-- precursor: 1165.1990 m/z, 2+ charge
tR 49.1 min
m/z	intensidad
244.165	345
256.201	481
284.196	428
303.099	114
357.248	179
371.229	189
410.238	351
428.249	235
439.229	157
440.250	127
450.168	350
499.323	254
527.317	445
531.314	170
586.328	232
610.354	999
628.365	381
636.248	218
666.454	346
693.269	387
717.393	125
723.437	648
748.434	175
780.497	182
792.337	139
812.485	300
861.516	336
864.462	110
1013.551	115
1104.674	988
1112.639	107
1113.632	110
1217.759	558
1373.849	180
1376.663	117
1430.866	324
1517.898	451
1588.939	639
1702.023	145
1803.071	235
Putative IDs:
  [Carbamidomethyl]-LLSGVTIASGGVLPNINPVLLPK: 0.75
  something else: 0.25
Ion assignments: 244.165 -> y2, 357.248 -> y3, 666.454 -> y6, 780.497 -> y7, 1104.674 -> y10, 1217.759 -> y11, 1373.849 -> y13, 1430.866 -> y14, 1517.898 -> y15, 1588.939 -> y16, 1702.023 -> y17, 1803.071 -> y18, 284.196 -> b2, 371.229 -> b3, 428.249 -> b4, 527.317 -> b5, 628.365 -> b6, 812.485 -> b8, 1013.551 -> b11, 410.238 -> b4-H2O, 610.354 -> b6-H2O, 723.437 -> b7-H2O, 256.201 -> a2, 499.323 -> a5, 439.229 -> int PNIN

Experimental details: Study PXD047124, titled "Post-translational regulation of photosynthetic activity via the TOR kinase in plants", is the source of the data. Source organism: Nicotiana benthamiana. Recorded for this sample: material: leaf; treatment: vehicle (DMSO). The protein sample was treated with trypsin for digestion. Fragmentation by HCD; spectra measured on Q Exactive.